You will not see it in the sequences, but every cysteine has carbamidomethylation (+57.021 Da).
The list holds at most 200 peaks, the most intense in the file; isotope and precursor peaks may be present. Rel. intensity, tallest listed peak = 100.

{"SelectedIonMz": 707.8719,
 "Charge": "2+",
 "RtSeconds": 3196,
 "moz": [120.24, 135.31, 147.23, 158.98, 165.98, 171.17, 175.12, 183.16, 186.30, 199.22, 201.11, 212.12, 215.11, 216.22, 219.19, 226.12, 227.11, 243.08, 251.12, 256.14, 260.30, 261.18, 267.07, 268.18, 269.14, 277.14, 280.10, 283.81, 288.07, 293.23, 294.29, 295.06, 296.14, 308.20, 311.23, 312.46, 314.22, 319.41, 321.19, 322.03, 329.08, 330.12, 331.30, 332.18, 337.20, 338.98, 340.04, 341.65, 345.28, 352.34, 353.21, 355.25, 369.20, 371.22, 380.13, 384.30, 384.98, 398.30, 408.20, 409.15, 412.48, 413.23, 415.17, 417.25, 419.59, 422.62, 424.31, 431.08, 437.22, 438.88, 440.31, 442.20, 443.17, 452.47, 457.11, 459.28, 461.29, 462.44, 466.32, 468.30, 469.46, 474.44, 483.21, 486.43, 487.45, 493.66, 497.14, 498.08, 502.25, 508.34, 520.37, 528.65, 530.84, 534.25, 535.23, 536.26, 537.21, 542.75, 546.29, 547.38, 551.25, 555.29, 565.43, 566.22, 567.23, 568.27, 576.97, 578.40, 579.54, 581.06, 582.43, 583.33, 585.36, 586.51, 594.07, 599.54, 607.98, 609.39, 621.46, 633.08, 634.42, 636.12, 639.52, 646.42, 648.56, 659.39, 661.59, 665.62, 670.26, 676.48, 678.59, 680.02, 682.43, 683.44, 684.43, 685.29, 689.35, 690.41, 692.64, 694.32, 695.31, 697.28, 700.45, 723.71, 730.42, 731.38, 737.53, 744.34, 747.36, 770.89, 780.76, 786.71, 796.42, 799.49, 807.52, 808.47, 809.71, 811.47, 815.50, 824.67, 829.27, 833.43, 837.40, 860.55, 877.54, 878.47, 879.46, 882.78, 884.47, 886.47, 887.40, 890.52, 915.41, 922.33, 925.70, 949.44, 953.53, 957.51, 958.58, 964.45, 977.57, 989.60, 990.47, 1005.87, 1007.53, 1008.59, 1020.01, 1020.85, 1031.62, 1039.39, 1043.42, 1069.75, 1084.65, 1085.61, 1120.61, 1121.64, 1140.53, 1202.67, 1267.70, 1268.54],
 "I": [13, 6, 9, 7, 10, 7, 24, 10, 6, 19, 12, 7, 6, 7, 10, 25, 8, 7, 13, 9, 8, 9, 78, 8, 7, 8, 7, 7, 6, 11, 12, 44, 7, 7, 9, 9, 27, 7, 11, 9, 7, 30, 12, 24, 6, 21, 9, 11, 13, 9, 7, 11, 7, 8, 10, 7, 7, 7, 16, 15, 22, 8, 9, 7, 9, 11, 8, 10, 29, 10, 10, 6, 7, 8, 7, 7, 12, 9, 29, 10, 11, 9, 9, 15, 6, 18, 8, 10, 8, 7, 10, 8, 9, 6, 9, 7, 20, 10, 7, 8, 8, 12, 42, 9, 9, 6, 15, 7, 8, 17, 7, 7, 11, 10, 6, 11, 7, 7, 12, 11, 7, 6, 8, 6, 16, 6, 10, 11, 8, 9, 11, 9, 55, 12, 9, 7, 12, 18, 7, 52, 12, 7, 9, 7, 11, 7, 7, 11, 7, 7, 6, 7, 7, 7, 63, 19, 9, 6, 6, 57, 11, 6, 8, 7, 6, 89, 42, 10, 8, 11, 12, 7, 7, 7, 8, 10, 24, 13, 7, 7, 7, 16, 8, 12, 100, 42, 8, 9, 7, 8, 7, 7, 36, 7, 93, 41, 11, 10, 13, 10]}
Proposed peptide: FFLEALEVFGSR
Certainty: 99%
PTMs: none
Chemical formula: C68H99N15O18
Precursor error: -0.0 ppm
Matched intensity: 32%
Order not fixed by the main ion series: F9-S11
Peak annotations:
| m/z | ion |
|---|---|
| 175.12 | y1 |
| 466.32 | y4 |
| 565.43 | y5 |
| 694.32 | y6 |
| 807.52 | y7 |
| 878.47 | y8 |
| 1007.53 | y9 |
| 1120.61 | y10 |
| 1267.70 | y11 |
| 295.06 | b2 |
| 408.20 | b3 |
| 537.21 | b4 |
| 949.44 | b8 |
| 547.38 | y5-H2O |
| 860.55 | y8-H2O |
| 277.14 | b2-H2O |
| 267.07 | a2 |
| 380.13 | a3 |
| 695.31 | y6 iso1 |
| 808.47 | y7 iso1 |
| 879.46 | y8 iso1 |
| 1008.59 | y9 iso1 |
| 1121.64 | y10 iso1 |
| 1268.54 | y11 iso1 |

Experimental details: The analysed material came from Arabidopsis thaliana. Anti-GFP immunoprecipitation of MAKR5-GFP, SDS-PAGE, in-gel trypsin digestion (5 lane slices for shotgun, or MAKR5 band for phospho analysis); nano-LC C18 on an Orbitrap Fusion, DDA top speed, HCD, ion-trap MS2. The sample: treatment: CLE45 peptide; material: roots; dose: 20 nM; time: 3 h treatment; extract: anti-GFP immunoprecipitate, gel lane 15-250 kDa. The peptides result from digestion with trypsin. Instrument for these spectra: Orbitrap Fusion. Low-resolution MS/MS; allow 0.5 m/z on fragment masses.